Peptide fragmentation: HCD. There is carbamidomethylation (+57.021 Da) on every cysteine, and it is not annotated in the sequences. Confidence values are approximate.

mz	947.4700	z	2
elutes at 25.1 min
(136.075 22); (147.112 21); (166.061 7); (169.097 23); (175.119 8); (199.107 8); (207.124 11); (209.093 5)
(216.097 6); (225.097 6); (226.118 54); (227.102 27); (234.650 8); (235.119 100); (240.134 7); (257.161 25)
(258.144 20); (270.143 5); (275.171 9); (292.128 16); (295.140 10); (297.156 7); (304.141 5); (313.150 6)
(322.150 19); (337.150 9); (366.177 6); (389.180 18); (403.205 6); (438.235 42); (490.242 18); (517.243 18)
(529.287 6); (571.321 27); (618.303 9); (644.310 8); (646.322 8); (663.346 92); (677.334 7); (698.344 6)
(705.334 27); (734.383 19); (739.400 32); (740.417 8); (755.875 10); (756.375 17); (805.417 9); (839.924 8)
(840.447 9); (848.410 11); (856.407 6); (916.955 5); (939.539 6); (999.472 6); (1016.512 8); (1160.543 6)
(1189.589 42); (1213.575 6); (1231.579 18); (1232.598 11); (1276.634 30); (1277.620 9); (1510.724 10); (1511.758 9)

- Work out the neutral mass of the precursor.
  It is 1892.925 Da, since (m/z − 1.00728) × 2 gives that value.

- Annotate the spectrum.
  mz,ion
235.119,internal PH
663.346,y5
226.118,internal PQ
1189.589,y10
438.235,y3
1276.634,y11
705.334,b7
257.161,y2-H2O
169.097,internal PA
136.075,immonium Y
147.112,y1
258.144,y2-NH3
734.383,y6
322.150,internal PHS
389.180,internal PQY
1231.579,b12
490.242,internal PAPHS
517.243,internal PQYQ
756.375,y13²⁺ M+1
292.128,internal QY
207.124,internal PH-CO
755.875,y13²⁺
1510.724,y13
295.140,b3-H2O
805.417,y7
618.303,b6
275.171,y2
646.322,y5-NH3
839.924,y15²⁺
199.107,internal TP
297.156,internal APQ
677.334,a7
240.134,internal AAP
698.344,y12-H2O²⁺
1160.543,b11
366.177,b4-H2O
216.097,b2
313.150,b3
225.097,internal HS
1213.575,b12-H2O
403.205,internal PAPH
304.141,internal PHS-H2O
270.143,internal TPA

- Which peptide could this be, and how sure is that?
  * [+43.0058]-ATPAPHSPWTAAPQYQK (confident)

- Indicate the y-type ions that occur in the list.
  y1, y2, y3, y5, y6, y7, y10, y11, y13 and y15.

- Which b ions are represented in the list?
  b2, b3, b6, b7, b11 and b12.

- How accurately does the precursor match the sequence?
  The calculated m/z comes out at 947.4657, for an error of +4.5 ppm.

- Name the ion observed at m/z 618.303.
  For m/z 618.303, the assignment is b6: the first 6 residues (ATPAPH), charge 1+.